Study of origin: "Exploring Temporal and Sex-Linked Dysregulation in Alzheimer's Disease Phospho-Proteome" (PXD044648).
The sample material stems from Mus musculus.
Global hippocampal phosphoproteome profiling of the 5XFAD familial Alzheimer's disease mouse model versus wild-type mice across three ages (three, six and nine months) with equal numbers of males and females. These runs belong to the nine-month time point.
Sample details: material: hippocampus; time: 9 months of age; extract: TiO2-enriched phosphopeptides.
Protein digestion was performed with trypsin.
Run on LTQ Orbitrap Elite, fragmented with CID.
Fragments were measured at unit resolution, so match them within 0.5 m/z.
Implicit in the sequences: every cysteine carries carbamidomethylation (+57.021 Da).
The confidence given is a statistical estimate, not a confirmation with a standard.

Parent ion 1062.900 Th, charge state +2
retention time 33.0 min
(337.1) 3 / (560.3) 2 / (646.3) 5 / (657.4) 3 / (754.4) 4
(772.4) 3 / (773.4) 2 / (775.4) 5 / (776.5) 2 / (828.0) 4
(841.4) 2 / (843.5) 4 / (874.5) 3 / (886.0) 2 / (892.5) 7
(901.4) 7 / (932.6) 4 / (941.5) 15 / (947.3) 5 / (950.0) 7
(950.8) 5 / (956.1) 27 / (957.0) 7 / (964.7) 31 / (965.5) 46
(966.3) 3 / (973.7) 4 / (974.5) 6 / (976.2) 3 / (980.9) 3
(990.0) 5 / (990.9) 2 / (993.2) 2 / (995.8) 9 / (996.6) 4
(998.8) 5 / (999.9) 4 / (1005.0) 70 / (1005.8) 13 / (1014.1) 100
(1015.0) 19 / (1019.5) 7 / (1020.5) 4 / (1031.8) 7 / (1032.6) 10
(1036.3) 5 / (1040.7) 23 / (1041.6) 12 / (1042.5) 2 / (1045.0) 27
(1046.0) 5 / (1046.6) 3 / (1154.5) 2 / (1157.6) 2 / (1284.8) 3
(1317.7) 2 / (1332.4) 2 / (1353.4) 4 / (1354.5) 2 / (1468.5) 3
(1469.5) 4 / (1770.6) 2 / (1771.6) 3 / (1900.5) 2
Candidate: no peptide assigned
Measured neutral mass: 2123.785 Da